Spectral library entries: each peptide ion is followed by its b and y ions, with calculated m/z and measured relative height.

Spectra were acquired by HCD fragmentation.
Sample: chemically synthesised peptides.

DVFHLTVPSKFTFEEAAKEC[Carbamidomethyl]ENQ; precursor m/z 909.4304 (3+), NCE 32
147.076;4600 y1
215.103;1300 b2
261.119;1801 y2
499.230;10000 b4
612.314;5601 b5
636.343;1200 b11²⁺
713.362;3601 b6
807.330;2900 y6
812.430;5298 b7
878.367;1899 y7
889.443;600 b15²⁺
924.962;700 b16²⁺
949.404;3501 y8
957.931;1700 y16²⁺
960.481;1100 b17²⁺
1057.989;900 y18²⁺
1078.447;1400 y9
1183.060;700 y20²⁺
1207.490;700 y10
1354.558;700 y11

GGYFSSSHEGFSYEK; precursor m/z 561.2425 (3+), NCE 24
115.050;300 b2
147.113;200 y1
276.155;100 y2
278.114;1500 b3
425.182;200 b4
498.725;300 y8²⁺
526.251;100 y4
542.241;500 y9²⁺
585.757;1400 y10²⁺
629.273;8198 y11²⁺
702.807;10000 y12²⁺
730.341;300 y6
784.339;1300 y13²⁺
859.383;200 y7

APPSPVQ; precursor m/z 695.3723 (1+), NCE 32
147.076;3899 y1
169.097;1300 b2
246.145;500 y2
266.150;500 b3
343.198;10000 y3
353.182;1899 b4
430.230;1801 y4
450.235;400 b5
527.282;8398 y5
549.303;700 b6

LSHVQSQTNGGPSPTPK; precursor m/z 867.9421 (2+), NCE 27
244.166;3301 y2
338.182;7798 b3
437.251;6201 b4
442.266;1400 y4
565.309;4099 b5
626.351;1300 y6
652.341;1300 b6
683.372;900 y7
740.394;1100 y8
746.363;500 b15²⁺
767.884;10000 y15²⁺
780.400;1500 b7
811.400;3501 y16²⁺
854.437;1400 y9
881.448;800 b8
955.484;2800 y10
995.490;1100 b9
1052.512;700 b10
1083.543;1400 y11
1109.533;1200 b11
1170.575;6201 y12
1293.618;1000 b13
1298.634;8198 y13
1397.702;3401 y14
1491.719;1899 b15

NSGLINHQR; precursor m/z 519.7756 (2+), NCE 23
175.119;1899 y1
202.082;3799 b2
259.104;4099 b3
303.178;3000 y2
372.188;6499 b4
390.727;1000 y6²⁺
419.238;7202 y7²⁺
440.236;2100 y3
462.754;6401 y8²⁺
485.272;1899 b5
554.279;8901 y4
667.363;10000 y5
736.374;1899 b7
780.448;2300 y6
837.469;5601 y7
864.432;1600 b8

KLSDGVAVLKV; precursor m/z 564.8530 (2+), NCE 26
118.086;513 y1
242.186;3334 b2
246.181;4490 y2
359.265;1667 y3
444.245;1667 b4
458.334;257 y4
506.314;513 b10²⁺
529.371;641 y5
600.335;1026 b6
671.372;1539 b7
685.461;2052 y7
770.441;5513 b8
800.488;898 y8
883.525;10000 b9
887.520;5642 y9
1000.604;3463 y10
1011.620;385 b10

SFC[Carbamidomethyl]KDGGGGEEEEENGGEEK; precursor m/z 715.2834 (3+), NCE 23
147.113;580 y1
235.108;4204 b2
276.155;1014 y2
498.198;2174 b10²⁺
519.241;2898 y5
562.719;3914 b11²⁺
627.241;4783 b12²⁺
633.284;3623 y6
668.263;724 y12²⁺
691.762;5073 b13²⁺
696.773;870 y13²⁺
756.283;3623 b14²⁺
762.326;3044 y7
813.305;724 b15²⁺
875.356;1014 y17²⁺
891.369;4058 y8
934.847;724 b18²⁺
955.371;10000 y18²⁺
995.389;3188 b10
1020.412;3188 y9
1149.454;1014 y10
1253.474;1014 b12

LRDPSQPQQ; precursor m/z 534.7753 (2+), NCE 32
147.076;1300 y1
372.188;3601 y3
385.219;900 b3
397.711;400 b7²⁺
569.304;1000 b5
697.363;10000 b6
922.474;1400 b8

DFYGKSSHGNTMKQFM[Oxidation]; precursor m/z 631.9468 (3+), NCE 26
166.053;3750 y1
263.103;3125 b2
313.122;1250 y2
461.706;1250 b8²⁺
490.217;625 b9²⁺
547.239;1250 b10²⁺
611.282;1250 b5
642.279;1250 y11²⁺
700.316;625 y5
706.326;1250 y12²⁺
727.330;625 b13²⁺
734.837;6875 y13²⁺
791.359;1250 b14²⁺
801.363;625 y6
816.369;10000 y14²⁺
864.894;1250 b15²⁺
972.428;1250 y8

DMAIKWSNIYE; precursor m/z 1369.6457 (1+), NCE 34
247.075;2700 b2
311.124;200 y2
318.112;10000 b3
431.196;2200 b4
559.291;400 b5
745.370;2500 b6
811.362;100 y6
832.402;1000 b7
939.457;1100 y7
946.445;600 b8
1052.541;200 y8
1059.529;600 b9
1222.593;200 b10